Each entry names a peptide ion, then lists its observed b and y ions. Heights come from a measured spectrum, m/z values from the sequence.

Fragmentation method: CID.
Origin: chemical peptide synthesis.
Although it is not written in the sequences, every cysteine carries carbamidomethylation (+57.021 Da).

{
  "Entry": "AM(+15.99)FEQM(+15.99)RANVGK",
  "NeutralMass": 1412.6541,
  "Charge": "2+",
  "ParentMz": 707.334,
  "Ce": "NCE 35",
  "msms": [[204.1343,14,"y2"],[219.0798,11,"b2"],[303.2027,31,"y3"],[322.6956,1,"y6++"],[366.1482,10,"b3"],[396.2133,1,"y7++"],[417.2456,17,"y4"],[460.2426,11,"y8++"],[488.2827,18,"y5"],[495.1908,16,"b4"],[499.2151,3,"b8++"],[524.7639,27,"y9++"],[556.2366,27,"b9++"],[598.2980,100,"y10++"],[605.7708,26,"b10++"],[623.2494,9,"b5"],[634.2816,20,"b11++"],[671.8157,19,"y11++"],[770.2848,3,"b6"],[791.4193,24,"y7"],[919.4778,43,"y8"],[926.3859,11,"b7"],[997.4230,18,"b8"],[1048.5204,21,"y9"],[1111.4659,36,"b9"],[1195.5889,19,"y10"],[1210.5343,69,"b10"],[1267.5558,20,"b11"]]
}

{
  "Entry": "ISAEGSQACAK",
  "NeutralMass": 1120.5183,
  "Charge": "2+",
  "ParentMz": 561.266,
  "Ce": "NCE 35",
  "msms": [[201.1234,18,"b2"],[218.1499,4,"y2"],[272.1605,4,"b3"],[289.1418,1,"y5++"],[332.6578,1,"y6++"],[361.1685,1,"y7++"],[378.1806,18,"y3"],[401.2031,28,"b4"],[425.6898,4,"y8++"],[449.2177,25,"y4"],[458.2245,6,"b5"],[461.2084,31,"y9++"],[504.7244,19,"y10++"],[545.2566,4,"b6"],[577.2762,14,"y5"],[664.3083,22,"y6"],[673.3151,7,"b7"],[721.3298,100,"y7"],[744.3522,7,"b8"],[850.3723,35,"y8"],[904.3829,7,"b9"],[921.4095,60,"y9"],[975.4200,11,"b10"],[1008.4415,21,"y10"]]
}

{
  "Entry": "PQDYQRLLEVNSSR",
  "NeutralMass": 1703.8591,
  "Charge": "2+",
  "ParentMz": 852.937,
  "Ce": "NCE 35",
  "msms": [[262.1510,1,"y2"],[341.1456,3,"b3"],[349.1830,1,"y3"],[451.2299,1,"b7++"],[459.2562,1,"y8++"],[463.2259,3,"y4"],[504.2089,2,"b4"],[507.7720,1,"b8++"],[537.3067,1,"y9++"],[562.2944,24,"y5"],[572.2933,2,"b9++"],[601.3360,2,"y10++"],[621.8275,1,"b10++"],[632.2675,1,"b5"],[678.8489,1,"b11++"],[682.8677,100,"y11++"],[691.3369,8,"y6"],[722.3650,1,"b12++"],[740.3812,11,"y12++"],[788.3686,7,"b6"],[804.4105,12,"y13++"],[804.4210,12,"y7"],[901.4526,3,"b7"],[917.5051,15,"y8"],[1014.5367,7,"b8"],[1073.6062,1,"y9"],[1143.5793,28,"b9"],[1201.6648,1,"y10"],[1242.6477,6,"b10"],[1356.6907,3,"b11"],[1364.7281,1,"y11"],[1443.7227,1,"b12"],[1479.7550,1,"y12"],[1530.7546,3,"b13"]]
}

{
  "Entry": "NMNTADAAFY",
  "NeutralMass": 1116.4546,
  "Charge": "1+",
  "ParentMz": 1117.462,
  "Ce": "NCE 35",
  "msms": [[329.1496,1,"y2"],[360.1336,1,"b3"],[400.1867,1,"y3"],[461.1813,2,"b4"],[471.2238,1,"y4"],[532.2184,3,"b5"],[586.2507,4,"y5"],[647.2454,8,"b6"],[657.2878,7,"y6"],[718.2825,10,"b7"],[758.3356,3,"y7"],[789.3196,57,"b8"],[872.3785,4,"y8"],[936.3880,100,"b9"],[1003.4189,1,"y9"]]
}

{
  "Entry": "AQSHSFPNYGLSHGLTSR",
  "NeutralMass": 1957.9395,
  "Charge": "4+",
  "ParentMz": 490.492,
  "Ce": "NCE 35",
  "msms": [[175.1190,2,"y1"],[182.1030,1,"y3++"],[200.1030,6,"b2"],[224.1259,1,"y6+++"],[253.1366,1,"y7+++"],[256.1166,1,"b5++"],[262.1510,4,"y2"],[267.1557,1,"y5++"],[287.1350,1,"b3"],[309.8384,1,"y9+++"],[329.6508,7,"b6++"],[335.6852,2,"y6++"],[363.1987,3,"y3"],[364.1928,13,"y10+++"],[378.1772,6,"b7++"],[379.2012,12,"y7++"],[402.2072,1,"y11+++"],[424.1939,5,"b4"],[434.5581,100,"y12+++"],[435.1987,100,"b8++"],[435.7432,16,"y8++"],[464.2540,94,"y9++"],[476.2215,9,"b13+++"],[476.2827,9,"y4"],[495.2286,1,"b14+++"],[511.2259,2,"b5"],[512.5916,2,"y14+++"],[516.7303,18,"b9++"],[533.3042,7,"y5"],[545.7856,35,"y10++"],[558.2778,2,"y15+++"],[566.6059,2,"b16+++"],[587.2885,54,"y16+++"],[595.6165,3,"b17+++"],[601.7831,3,"b11++"],[602.8071,21,"y11++"],[629.9747,7,"y17+++"],[645.2991,1,"b12++"],[651.3335,29,"y12++"],[658.2944,26,"b6"],[670.3631,4,"y6"],[724.8677,1,"y13++"],[742.3393,1,"b14++"],[755.3471,1,"b7"],[757.3951,2,"y7"],[768.3837,3,"y14++"],[849.4052,1,"b16++"],[869.3900,7,"b8"],[870.4792,3,"y8"],[927.5007,1,"y9"],[944.4584,1,"y17++"],[1032.4534,1,"b9"],[1090.5640,1,"y10"]]
}

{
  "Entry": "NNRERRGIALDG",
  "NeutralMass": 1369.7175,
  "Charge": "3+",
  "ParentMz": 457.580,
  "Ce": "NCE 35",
  "msms": [[191.0663,19,"y2"],[193.1008,1,"b3++"],[229.0931,10,"b2"],[257.6221,1,"b4++"],[304.1503,5,"y3"],[335.6726,4,"b5++"],[351.2007,6,"y7++"],[375.1874,1,"y4"],[385.1942,45,"b3"],[413.7232,22,"b6++"],[429.2512,100,"y8++"],[442.2339,10,"b7++"],[488.2715,1,"y5"],[493.7725,3,"y9++"],[498.7759,7,"b8++"],[514.2368,55,"b4"],[534.2945,26,"b9++"],[545.2930,1,"y6"],[571.8231,1,"y10++"],[590.8365,33,"b10++"],[648.3500,13,"b11++"],[670.3380,1,"b5"],[701.3940,3,"y7"],[857.4952,1,"y8"]]
}

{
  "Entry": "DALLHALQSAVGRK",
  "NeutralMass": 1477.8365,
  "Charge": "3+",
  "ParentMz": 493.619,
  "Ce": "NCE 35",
  "msms": [[147.1128,1,"y1"],[152.1106,1,"y2++"],[180.6213,1,"y3++"],[187.0713,18,"b2"],[230.1555,5,"y4++"],[265.6741,5,"y5++"],[275.6528,1,"b5++"],[300.1554,31,"b3"],[303.2139,1,"y2"],[311.1714,1,"b6++"],[360.2354,29,"y3"],[367.7134,2,"b7++"],[373.2194,6,"y7++"],[413.2395,6,"b4"],[431.7427,79,"b8++"],[459.3038,52,"y4"],[465.2800,31,"y9++"],[475.2587,19,"b9++"],[530.3409,19,"y5"],[533.8094,100,"y10++"],[550.2984,8,"b5"],[560.3115,1,"b11++"],[588.8222,1,"b12++"],[590.3515,100,"y11++"],[617.3729,44,"y6"],[621.3355,7,"b6"],[646.8935,58,"y12++"],[666.8727,4,"b13++"],[682.4120,2,"y13++"],[734.4196,16,"b7"],[745.4315,7,"y7"],[858.5156,4,"y8"],[862.4781,6,"b8"],[929.5527,3,"y9"],[949.5101,3,"b9"],[1020.5472,3,"b10"],[1066.6116,1,"y10"],[1119.6157,1,"b11"],[1292.7798,1,"y12"]]
}

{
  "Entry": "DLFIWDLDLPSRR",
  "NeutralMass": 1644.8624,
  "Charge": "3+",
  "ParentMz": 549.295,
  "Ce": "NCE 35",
  "msms": [[166.1137,1,"y2++"],[175.1190,1,"y1"],[209.6297,1,"y3++"],[229.1183,9,"b2"],[258.1561,1,"y4++"],[314.6981,2,"y5++"],[331.2201,3,"y2"],[372.2116,1,"y6++"],[376.1867,10,"b3"],[428.7536,1,"y7++"],[486.2671,4,"y8++"],[489.2708,7,"b4"],[515.3049,1,"y4"],[579.3067,45,"y9++"],[628.3889,1,"y5"],[635.8488,41,"y10++"],[675.3501,1,"b5"],[709.3830,100,"y11++"],[765.9250,1,"y12++"],[790.3770,1,"b6"],[856.4999,1,"y7"],[903.4611,1,"b7"],[1018.4880,1,"b8"],[1131.5721,1,"b9"]]
}

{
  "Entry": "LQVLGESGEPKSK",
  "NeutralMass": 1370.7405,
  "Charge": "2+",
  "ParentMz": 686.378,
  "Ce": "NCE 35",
  "msms": [[234.1448,4,"y2"],[242.1499,36,"b2"],[323.1819,1,"y6++"],[341.2183,35,"b3"],[362.2398,1,"y3"],[431.2193,1,"y8++"],[454.3024,6,"b4"],[459.2926,54,"y4"],[511.3239,4,"b5"],[516.2720,3,"y10++"],[565.8062,34,"y11++"],[569.8088,1,"b11++"],[588.3351,3,"y5"],[613.3248,1,"b12++"],[629.8355,8,"y12++"],[640.3665,9,"b6"],[645.3566,19,"y6"],[727.3985,5,"b7"],[732.3887,36,"y7"],[784.4199,3,"b8"],[861.4312,16,"y8"],[913.4625,29,"b9"],[918.4527,100,"y9"],[1010.5153,1,"b10"],[1031.5367,69,"y10"],[1130.6052,57,"y11"],[1138.6102,4,"b11"],[1225.6423,4,"b12"],[1258.6637,1,"y12"]]
}

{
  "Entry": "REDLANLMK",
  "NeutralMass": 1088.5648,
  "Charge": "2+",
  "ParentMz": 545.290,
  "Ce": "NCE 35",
  "msms": [[253.1438,1,"y4++"],[257.6346,1,"b4++"],[278.1533,19,"y2"],[286.1510,3,"b2"],[293.1532,4,"b5++"],[345.2044,1,"y6++"],[350.1747,4,"b6++"],[391.2374,8,"y3"],[401.1779,39,"b3"],[406.7167,10,"b7++"],[467.2391,1,"y8++"],[472.2369,2,"b8++"],[505.2803,5,"y4"],[514.2620,13,"b4"],[576.3174,3,"y5"],[585.2991,14,"b5"],[689.4014,35,"y6"],[699.3420,72,"b6"],[804.4284,4,"y7"],[812.4261,100,"b7"],[933.4710,4,"y8"],[943.4666,88,"b8"]]
}